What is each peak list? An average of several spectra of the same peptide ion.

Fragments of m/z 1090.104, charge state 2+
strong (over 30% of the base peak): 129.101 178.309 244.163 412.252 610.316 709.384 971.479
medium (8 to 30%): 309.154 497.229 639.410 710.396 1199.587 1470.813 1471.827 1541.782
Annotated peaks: y2 +PK 244.163, y4 +PA 412.252, y6 +VK 639.410, y13 1470.813, b3 +PPN 309.154, b5 +ST 497.229, b6 +L 610.316, b7 +V 709.384, b9 +FD 971.479, b11 +VE 1199.587, y1-H2O 129.101, b7 M+1 710.396, y13 M+1 1471.827
Match: PPNSTLVFDVELLDVKPAPK (fairly high)
Matched intensity: 80%
Bond coverage: 9 of 19
Protein: FKBP-type peptidyl-prolyl cis-trans isomerase FkpA (fkpA, P45523)
Location: 234-253

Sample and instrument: In terms of species, the sample is from Escherichia coli. Fragmentation | HCD.